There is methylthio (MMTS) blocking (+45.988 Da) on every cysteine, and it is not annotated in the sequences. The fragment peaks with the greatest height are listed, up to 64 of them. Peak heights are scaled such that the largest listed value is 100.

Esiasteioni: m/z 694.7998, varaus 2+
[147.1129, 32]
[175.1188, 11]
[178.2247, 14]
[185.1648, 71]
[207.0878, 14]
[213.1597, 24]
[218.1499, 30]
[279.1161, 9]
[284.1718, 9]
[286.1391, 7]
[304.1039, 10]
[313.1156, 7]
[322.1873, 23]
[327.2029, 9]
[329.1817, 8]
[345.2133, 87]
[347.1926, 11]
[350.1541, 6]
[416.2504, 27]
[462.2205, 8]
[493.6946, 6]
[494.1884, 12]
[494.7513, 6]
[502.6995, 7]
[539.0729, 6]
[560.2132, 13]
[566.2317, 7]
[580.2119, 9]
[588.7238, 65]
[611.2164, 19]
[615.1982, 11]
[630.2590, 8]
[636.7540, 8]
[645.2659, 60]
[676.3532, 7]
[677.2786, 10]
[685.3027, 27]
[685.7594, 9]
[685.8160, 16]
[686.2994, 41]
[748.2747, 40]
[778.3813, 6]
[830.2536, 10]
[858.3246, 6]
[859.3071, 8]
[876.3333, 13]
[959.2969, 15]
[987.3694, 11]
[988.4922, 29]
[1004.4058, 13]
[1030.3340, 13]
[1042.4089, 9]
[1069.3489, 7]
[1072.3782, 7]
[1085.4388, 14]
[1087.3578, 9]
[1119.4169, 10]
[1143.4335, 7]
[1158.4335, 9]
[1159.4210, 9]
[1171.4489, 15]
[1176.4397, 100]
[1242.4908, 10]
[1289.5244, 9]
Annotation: 147.1129 is y1 +K, 218.1499 is y2 +A, 347.1926 is y3 +E, 462.2205 is y4 +D, 611.2164 is y5 +C, 748.2747 is y6 +H, 876.3333 is y7 +Q, 502.6995 is y8++ +Q, 1119.4169 is y9 +D, 560.2132 is y9++, 1176.4397 is y10 +G, 588.7238 is y10++, 1289.5244 is y11 +L, 645.2659 is y11++, 213.1597 is b2 +VL, 778.3813 is b7, 1042.4089 is b9 +CD, 1171.4489 is b10 +E, 1242.4908 is b11 +A, 329.1817 is y3-H2O, 858.3246 is y7-H2O, 859.3071 is y7-NH3, 987.3694 is y8-NH3, 493.6946 is y8-H2O++, 494.1884 is y8-NH3++, 1158.4335 is y10-H2O, 1159.4210 is y10-NH3, 580.2119 is y10-NH3++, 636.7540 is y11-NH3++, 185.1648 is a2, 286.1391 is LGD internal
Interpretation: VLGDQQHCDEAK
Estimated probability: 99%
Also possible: -
Elemental formula: C55H89N17O21S2
Calculated monoisotopic mass: 1387.5860 Da
Precursor mass error: -0.7 ppm
Share of listed intensity explained: 56%
Cleavages seen: 11 of 11
Source protein: Ribosomal protein (Rpl10a, Q5XJF6)
Residues: 67-78
Termini: one end was not made by the enzyme
Residues whose order the peaks leave open: none

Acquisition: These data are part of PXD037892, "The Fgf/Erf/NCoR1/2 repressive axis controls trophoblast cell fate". Sampled organism(s): Mus musculus. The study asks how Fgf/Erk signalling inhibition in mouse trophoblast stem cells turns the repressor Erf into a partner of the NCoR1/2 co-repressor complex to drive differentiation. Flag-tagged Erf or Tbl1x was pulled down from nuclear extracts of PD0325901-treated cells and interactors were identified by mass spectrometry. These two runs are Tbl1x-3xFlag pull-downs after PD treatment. Sample details: strain: TSGFP trophoblast stem cell line; material: trophoblast stem cells; genotype: Tbl1x-3xFlag overexpression; treatment: PD0325901; dose: 3 µM; extract: anti-FLAG co-immunoprecipitation of nuclear extract, on-bead digest; method: Orbitrap Fusion Lumos. For digestion, trypsin was used. The spectra were recorded with HCD fragmentation.